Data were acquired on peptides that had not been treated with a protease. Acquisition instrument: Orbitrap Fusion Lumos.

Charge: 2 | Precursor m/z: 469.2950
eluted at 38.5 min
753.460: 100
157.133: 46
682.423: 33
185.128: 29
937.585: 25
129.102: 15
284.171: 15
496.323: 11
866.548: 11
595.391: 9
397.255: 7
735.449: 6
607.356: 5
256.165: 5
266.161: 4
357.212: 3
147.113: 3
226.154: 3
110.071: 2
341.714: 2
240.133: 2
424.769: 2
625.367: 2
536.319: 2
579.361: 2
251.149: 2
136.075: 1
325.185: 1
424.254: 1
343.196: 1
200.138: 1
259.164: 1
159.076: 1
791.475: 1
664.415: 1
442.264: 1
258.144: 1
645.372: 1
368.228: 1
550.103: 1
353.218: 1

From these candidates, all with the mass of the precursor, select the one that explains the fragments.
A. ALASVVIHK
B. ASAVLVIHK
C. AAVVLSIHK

A, which is ALASVVIHK. For the b and y ions, the match counts are 14 for A, 8 for B and 5 for C.

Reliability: high
Ions assigned: {"imm(H)": 110.071, "y1-H2O": 129.102, "y1": 147.113, "a2": 157.133, "int. AS": 159.076, "b2": 185.128, "int. ASV-H2O": 240.133, "int. IH": 251.149, "b3": 256.165, "int. ASV": 258.144, "y2-H2O": 266.161, "y2": 284.171, "b4-H2O": 325.185, "y6(2+)": 341.714, "b4": 343.196, "int. ASVV": 357.212, "y7-H2O(2+)": 368.228, "y3": 397.255, "b5-H2O": 424.254, "y8-H2O(2+)": 424.769, "b5": 442.264, "y4": 496.323, "y5": 595.391, "y6-H2O": 664.415, "y6": 682.423, "y7-H2O": 735.449, "y7": 753.460, "b8": 791.475, "y8": 866.548, "parent": 937.585}